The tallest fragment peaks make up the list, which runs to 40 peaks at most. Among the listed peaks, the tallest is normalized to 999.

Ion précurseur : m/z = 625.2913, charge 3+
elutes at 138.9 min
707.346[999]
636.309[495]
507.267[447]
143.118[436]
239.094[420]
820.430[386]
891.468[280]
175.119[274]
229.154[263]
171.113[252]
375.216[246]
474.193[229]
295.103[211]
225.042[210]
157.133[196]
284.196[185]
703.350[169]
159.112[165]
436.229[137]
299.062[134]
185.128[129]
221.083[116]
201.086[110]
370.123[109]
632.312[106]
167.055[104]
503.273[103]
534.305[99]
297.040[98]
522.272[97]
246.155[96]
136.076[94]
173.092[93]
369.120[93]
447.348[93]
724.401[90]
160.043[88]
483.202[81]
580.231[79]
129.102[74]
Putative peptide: AVC[+45.9877]M[+15.9949]LSNTTAIAEAW[+3.9949]AR
Certainty: probable, 90%
Chemical formula: C77H128N22O26S3 | Calculated mass: 1872.8532 Da | Error: -0.6 ppm | Intensity explained: 56% | Observed mass: 1872.852 Da | Residues the ladder does not order: A1-V2, C3-L5, S6-T9
Peak identities: 143.118 a2, 157.133 int AI-CO, 171.113 b2, 173.092 int TA, 175.119 y1, 185.128 int AI, 201.086 int AE, 246.155 y2, 297.040 int C[+45.9877]M[+15.9949], 436.229 y3, 507.267 y4, 580.231 b5, 636.309 y5, 707.346 y6, 820.430 y7, 891.468 y8

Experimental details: Sample: Homo sapiens. Conditions of this sample: strain: HEK293T; material: cells (anti-FLAG immunoprecipitate); time: 48 h after transfection; extract: glycine eluate, trypsin digest. The proteins had been digested by trypsin. Mass spectrometer: Q Exactive. Fragmentation method: HCD.